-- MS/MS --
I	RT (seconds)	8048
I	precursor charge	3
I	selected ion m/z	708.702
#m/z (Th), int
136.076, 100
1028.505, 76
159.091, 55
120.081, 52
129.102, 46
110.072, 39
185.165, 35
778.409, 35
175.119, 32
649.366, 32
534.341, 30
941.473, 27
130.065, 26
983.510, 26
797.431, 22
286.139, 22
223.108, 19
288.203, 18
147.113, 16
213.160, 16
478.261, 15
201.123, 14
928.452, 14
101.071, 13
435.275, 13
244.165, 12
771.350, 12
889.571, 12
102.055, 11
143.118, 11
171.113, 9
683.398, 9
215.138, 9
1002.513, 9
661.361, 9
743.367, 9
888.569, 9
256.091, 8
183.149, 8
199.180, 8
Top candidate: VILGHYNWLSYEDVFIR 0.99
Modified residues: none
Elemental formula: C102H146N24O26
Intensity explained: 70%
Bond coverage: 11 of 16
Organism: Mus musculus
Precursor neutral mass: 2123.084 Da
Matched peaks: E immonium at 102.06, H immonium at 110.07, F immonium at 120.08, Y immonium at 136.08, internal-LG-CO at 143.12, W immonium at 159.09, internal-LG at 171.11, y(1) at 175.12, a(2) at 185.17, internal-LS at 201.12, b(2) at 213.16, y(2) at 288.20, y(3) at 435.28, y(4) at 534.34, y(5) at 649.37, y(6) at 778.41, b(7) at 797.43, y(7) at 941.47, b(8) at 983.51, y(8) at 1028.51

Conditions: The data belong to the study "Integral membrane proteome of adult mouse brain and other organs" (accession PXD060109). Organism: Mus musculus. The digestion used trypsin.